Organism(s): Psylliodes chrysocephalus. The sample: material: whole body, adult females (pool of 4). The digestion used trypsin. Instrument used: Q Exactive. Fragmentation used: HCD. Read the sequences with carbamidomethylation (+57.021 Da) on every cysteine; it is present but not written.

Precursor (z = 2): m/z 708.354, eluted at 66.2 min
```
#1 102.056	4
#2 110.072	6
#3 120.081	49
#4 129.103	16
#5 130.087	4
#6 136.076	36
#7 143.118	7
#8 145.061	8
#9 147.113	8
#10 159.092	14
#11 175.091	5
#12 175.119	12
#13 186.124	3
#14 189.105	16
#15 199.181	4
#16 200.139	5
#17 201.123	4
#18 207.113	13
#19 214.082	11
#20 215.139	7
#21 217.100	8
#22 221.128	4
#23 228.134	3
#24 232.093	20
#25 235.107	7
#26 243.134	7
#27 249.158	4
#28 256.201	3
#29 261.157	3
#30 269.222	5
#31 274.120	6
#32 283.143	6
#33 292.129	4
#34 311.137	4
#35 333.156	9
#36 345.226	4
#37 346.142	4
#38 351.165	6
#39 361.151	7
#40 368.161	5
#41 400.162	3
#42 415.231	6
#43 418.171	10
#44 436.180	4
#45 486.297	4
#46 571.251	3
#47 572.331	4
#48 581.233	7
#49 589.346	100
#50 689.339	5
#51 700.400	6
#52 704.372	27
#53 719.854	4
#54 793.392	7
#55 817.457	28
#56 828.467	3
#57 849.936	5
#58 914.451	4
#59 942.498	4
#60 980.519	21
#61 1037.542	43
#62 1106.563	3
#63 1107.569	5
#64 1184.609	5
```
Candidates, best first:
  SGSFGYIDPFGIR [0.99]
Mods: none
Chemical formula: C66H94N16O19
Calculated mass: 1414.6881 Da
Intensity explained: 65%
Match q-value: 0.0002
From protein: Cuticle protein (PSYICH_LOCUS5410, A0A9P0CRG1)
Protein positions: 457-469
Labelled peaks:
175.119  y1
345.226  y3
589.346  y5
704.372  y6
817.457  y7
980.519  y8
1037.542  y9
1184.609  y10
145.061  b2
232.093  b3
436.180  b5
214.082  b3-H2O
361.151  b4-H2O
418.171  b5-H2O
581.233  b6-H2O
207.113  internal SF-CO
235.107  internal SF
274.120  internal GSF-H2O
292.129  internal GSF
368.161  internal FGY
415.231  internal PFGI
120.081  imm. F
136.076  imm. Y